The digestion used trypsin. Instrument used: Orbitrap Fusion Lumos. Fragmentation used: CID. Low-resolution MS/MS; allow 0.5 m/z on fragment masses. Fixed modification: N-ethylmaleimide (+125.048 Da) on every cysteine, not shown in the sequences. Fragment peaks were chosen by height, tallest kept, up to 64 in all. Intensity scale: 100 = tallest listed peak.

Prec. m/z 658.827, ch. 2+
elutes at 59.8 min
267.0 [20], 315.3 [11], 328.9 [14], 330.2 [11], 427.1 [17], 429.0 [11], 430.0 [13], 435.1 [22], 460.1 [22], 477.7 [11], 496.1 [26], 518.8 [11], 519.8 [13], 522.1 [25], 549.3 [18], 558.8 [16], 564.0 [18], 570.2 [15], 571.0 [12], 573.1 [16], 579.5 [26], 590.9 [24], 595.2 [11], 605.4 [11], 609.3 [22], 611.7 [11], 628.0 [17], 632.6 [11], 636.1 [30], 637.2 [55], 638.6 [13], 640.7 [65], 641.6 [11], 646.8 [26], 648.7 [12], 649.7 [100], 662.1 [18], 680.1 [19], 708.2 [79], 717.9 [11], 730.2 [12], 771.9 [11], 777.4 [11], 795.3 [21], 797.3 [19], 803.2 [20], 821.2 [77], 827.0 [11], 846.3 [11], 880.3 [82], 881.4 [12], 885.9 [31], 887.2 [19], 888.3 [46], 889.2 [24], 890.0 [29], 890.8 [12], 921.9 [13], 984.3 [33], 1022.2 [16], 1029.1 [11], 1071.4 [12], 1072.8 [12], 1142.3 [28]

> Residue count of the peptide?
The peptide is 12 residues long.

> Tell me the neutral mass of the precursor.
That works out to 1315.639 Da: (m/z − 1.00728) × 2.

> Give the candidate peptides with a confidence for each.
#1 GTSSYLADSFIR - almost certain

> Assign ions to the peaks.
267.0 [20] unassigned, 315.3 [11] unassigned, 328.9 [14] unassigned, 330.2 [11] unassigned, 427.1 [17] unassigned, 429.0 [11] unassigned, 430.0 [13] unassigned, 435.1 [22] y3, 460.1 [22] unassigned, 477.7 [11] unassigned, 496.1 [26] b5, 518.8 [11] unassigned, 519.8 [13] unassigned, 522.1 [25] y4, 549.3 [18] unassigned, 558.8 [16] unassigned, 564.0 [18] unassigned, 570.2 [15] unassigned, 571.0 [12] unassigned, 573.1 [16] unassigned, 579.5 [26] unassigned, 590.9 [24] unassigned, 595.2 [11] unassigned, 605.4 [11] unassigned, 609.3 [22] b6, 611.7 [11] unassigned, 628.0 [17] unassigned, 632.6 [11] unassigned, 636.1 [30] unassigned, 637.2 [55] y5, 638.6 [13] unassigned, 640.7 [65] unassigned, 641.6 [11] unassigned, 646.8 [26] unassigned, 648.7 [12] unassigned, 649.7 [100] parent-H2O++, 662.1 [18] b7-H2O, 680.1 [19] b7, 708.2 [79] y6, 717.9 [11] unassigned, 730.2 [12] unassigned, 771.9 [11] unassigned, 777.4 [11] unassigned, 795.3 [21] b8, 797.3 [19] unassigned, 803.2 [20] unassigned, 821.2 [77] y7, 827.0 [11] unassigned, 846.3 [11] unassigned, 880.3 [82] unassigned, 881.4 [12] unassigned, 885.9 [31] unassigned, 887.2 [19] unassigned, 888.3 [46] unassigned, 889.2 [24] unassigned, 890.0 [29] unassigned, 890.8 [12] unassigned, 921.9 [13] unassigned, 984.3 [33] y8, 1022.2 [16] unassigned, 1029.1 [11] unassigned, 1071.4 [12] y9, 1072.8 [12] unassigned, 1142.3 [28] b11

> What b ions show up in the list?
b5, b6, b7, b8 and b11.

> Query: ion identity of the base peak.
Ion: parent-H2O++. m/z: 649.7. Corresponds to the whole peptide after loss of water.